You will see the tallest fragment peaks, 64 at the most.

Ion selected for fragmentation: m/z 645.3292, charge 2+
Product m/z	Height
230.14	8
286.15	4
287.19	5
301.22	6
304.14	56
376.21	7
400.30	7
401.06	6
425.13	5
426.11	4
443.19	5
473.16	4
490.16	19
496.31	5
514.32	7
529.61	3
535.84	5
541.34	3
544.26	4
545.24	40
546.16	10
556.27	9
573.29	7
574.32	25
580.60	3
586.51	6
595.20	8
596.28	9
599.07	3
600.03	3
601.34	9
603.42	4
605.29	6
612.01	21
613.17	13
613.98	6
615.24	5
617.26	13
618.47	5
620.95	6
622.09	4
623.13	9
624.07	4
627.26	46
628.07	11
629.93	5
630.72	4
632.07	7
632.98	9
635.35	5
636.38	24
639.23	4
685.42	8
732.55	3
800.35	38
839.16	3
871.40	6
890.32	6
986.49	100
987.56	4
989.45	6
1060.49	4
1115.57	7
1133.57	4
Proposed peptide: (+229.16)-AVGVEDADER, probability 0.99
Modified residues: a TMT 6/10/11-plex tag on the N-terminus | Calculated monoisotopic mass: 1288.6462 Da | Explained intensity: 45% | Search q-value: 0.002
Peak labels:
- 286.15: y2-H2O
- 287.19: y2-NH3
- 301.22: b1
- 304.14: y2
- 400.30: b2
- 473.16: y4-NH3
- 490.16: y4
- 556.27: b4
- 605.29: y5
- 636.38: parent-H2O(2+)
- 685.42: b5
- 800.35: b6
- 871.40: b7
- 890.32: y8
- 986.49: b8
- 987.56: b8 M+1
- 989.45: y9
- 1115.57: b9

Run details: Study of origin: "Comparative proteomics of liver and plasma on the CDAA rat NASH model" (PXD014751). Species: Rattus norvegicus. Sample conditions: strain: Han Wistar (RjHan:WI); time: 12 weeks on diet; diet: CDAA and CSAA animals mixed in one TMT plex. Proteolytic enzyme: trypsin. The instrument was Orbitrap Fusion Lumos, and the fragmentation method was CID. Fragment tolerance: 0.5 m/z.